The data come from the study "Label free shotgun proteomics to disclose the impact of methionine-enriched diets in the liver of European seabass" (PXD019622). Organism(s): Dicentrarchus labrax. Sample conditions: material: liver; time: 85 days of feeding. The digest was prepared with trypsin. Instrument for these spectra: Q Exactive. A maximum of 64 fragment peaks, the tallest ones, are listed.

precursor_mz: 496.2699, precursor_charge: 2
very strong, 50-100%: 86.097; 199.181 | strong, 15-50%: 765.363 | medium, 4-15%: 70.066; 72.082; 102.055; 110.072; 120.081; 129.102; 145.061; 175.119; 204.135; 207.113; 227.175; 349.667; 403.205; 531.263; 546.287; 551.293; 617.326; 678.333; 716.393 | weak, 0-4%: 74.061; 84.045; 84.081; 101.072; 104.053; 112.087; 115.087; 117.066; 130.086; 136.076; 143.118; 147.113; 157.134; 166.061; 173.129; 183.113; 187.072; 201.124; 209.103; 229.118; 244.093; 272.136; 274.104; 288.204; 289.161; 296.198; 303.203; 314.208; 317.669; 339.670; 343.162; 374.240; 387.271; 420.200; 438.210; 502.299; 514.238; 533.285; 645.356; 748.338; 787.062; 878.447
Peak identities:
86.097	imm L/I
199.181	a2+
765.363	y6+
227.175	b2+
531.263	y4+
678.333	y5+
175.119	y1+
120.081	imm F
403.205	y3+
201.124	internal-LS
84.045	imm Q-NH3
183.113	internal-LS-H2O
101.072	imm Q
173.129	internal-LS-CO
296.198	b3-H2O+
314.208	b3+
748.338	y6-NH3+
272.136	y2-NH3+
878.447	y7+
514.238	y4-NH3+
112.087	imm R-NH3
339.670	y5++
289.161	y2+
Potential peptides:
- LLSFQNNR (prob. 0.99)
Calculated mass: 990.5247 Da; Error: +0.6 ppm; Intensity explained: 64%; Cleavages seen: 7 of 7; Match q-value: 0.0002; Observed mass: 990.525 Da; Residues whose order the peaks leave open: none
Probably mixed in: AHGATIM(+15.99)AAVGDAVGK (3+), giving y1+ 147.113, y2+ 204.135, b2+ 209.103, y3+ 303.203, y4+ 374.240, b5+ 438.210, y6+ 546.287, b6+ 551.293, y7+ 645.356, y8+ 716.393